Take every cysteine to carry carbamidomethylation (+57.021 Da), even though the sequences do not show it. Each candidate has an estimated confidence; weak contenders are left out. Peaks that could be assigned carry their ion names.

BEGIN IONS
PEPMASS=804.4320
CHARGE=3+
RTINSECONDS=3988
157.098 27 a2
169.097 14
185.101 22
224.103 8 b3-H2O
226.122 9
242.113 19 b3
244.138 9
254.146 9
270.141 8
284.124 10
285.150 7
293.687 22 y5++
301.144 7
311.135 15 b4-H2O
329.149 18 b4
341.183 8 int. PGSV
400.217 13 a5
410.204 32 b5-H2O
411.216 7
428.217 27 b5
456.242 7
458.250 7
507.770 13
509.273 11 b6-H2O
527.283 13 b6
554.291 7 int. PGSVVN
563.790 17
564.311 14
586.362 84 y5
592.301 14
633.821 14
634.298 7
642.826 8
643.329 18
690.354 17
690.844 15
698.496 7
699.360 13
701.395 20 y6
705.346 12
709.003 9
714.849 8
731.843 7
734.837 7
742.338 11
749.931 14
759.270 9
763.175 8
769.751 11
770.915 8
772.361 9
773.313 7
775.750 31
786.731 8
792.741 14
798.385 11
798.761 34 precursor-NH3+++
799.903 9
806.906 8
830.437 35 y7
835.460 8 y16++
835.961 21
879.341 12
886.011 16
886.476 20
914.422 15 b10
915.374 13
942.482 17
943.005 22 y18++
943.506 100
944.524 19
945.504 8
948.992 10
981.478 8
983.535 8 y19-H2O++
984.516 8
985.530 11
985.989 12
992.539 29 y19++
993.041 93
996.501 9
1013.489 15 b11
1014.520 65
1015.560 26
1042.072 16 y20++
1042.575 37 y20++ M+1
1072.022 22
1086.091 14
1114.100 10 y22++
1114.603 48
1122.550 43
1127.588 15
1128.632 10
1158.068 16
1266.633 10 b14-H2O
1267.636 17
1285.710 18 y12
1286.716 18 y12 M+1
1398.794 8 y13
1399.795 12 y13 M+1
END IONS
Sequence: SPGSVVNTGDVLGTLALEDPSRVK (prob. 98%)
Formula: C103H175N29O37
Matched intensity: 36%
Bond coverage: 12 of 23
Protein: Acetyl-CoA carboxylase ACC1 (ACC1, S8FE00)
Protein positions: 1025-1048
Neutral mass: 2410.274 Da

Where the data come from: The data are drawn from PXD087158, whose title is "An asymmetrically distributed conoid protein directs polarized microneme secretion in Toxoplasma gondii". Source organism: Toxoplasma gondii ME49. Sample conditions: extract: streptavidin enrichment of biotinylated proteins, in-gel tryptic digest. Proteins were subjected to digestion with trypsin.